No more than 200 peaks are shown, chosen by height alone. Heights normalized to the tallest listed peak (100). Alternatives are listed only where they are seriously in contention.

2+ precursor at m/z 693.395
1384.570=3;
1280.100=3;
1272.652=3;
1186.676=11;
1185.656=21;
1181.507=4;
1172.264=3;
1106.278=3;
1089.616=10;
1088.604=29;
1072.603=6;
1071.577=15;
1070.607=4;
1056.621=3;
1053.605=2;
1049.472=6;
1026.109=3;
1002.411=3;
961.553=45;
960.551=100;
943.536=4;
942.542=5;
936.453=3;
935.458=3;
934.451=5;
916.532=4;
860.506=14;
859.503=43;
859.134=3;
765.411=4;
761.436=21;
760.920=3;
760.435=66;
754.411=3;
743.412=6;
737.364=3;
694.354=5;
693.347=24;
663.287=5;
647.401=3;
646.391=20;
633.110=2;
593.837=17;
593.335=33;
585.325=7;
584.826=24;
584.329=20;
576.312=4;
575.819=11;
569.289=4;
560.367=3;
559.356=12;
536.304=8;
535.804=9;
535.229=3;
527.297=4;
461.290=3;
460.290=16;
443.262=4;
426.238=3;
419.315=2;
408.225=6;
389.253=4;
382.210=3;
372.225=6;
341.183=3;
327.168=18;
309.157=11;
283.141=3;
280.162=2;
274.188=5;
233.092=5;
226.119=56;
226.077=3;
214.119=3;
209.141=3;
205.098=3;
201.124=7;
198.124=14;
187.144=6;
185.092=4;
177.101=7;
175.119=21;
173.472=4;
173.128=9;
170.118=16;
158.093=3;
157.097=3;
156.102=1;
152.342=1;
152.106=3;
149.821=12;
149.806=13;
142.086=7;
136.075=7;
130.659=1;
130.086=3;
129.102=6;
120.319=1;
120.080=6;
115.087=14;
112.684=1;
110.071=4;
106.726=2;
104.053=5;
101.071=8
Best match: LSPQTVNSVAK[hydroxyisobutyryl]R (high)
Modifications: hydroxyisobutyrylation on K11; Matched intensity: 70%; Backbone bonds with an ion: 10 of 11; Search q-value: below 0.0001; Source protein: Sorcin (Sri, Q6P069); Location: 136-147; Measured neutral mass: 1384.775 Da; Order taken from the database: L1-S2
Labelled peaks: 960.551 -> y8, 760.435 -> y6, 226.119 -> int. PQ, 961.553 -> y8 isotope, 859.503 -> y7, 593.335 -> y10++, 1088.604 -> y9, 584.826 -> y10-NH3++, 1185.656 -> y10, 175.119 -> y1, 761.436 -> y6 isotope, 646.391 -> y5, 584.329 -> y10-H2O++, 327.168 -> int. PQT, 593.837 -> y10++ isotope, 460.290 -> y3, 1071.577 -> y9-NH3, 198.124 -> int. PQ-CO, 860.506 -> y7 isotope, 559.356 -> y4, 309.157 -> int. PQT-H2O, 1089.616 -> y9 isotope, 535.804 -> y9-H2O++, 173.128 -> a2, 536.304 -> y9-H2O++ isotope, 101.071 -> immonium Q, 201.124 -> b2, 585.325 -> y10-NH3++ isotope, 408.225 -> b4-H2O, 372.225 -> y2-NH3, 743.412 -> y6-NH3, 942.542 -> y8-H2O, 389.253 -> y2, 185.092 -> int. SP, 443.262 -> y3-NH3, 1070.607 -> y9-H2O, 158.093 -> y1-NH3, 157.097 -> int. SP-CO, 214.119 -> int. VN, 461.290 -> y3 isotope, 426.238 -> b4

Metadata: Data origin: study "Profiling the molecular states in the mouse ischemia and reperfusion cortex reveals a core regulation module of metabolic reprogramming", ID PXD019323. The biological source of the sample is Mus musculus. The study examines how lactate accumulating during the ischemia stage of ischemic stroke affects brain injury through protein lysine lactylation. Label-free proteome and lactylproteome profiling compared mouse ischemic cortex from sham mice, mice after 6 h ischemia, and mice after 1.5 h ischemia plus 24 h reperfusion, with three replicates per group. Digestion was done with trypsin. Fragmentation was carried out by HCD, with Q Exactive Plus as the instrument.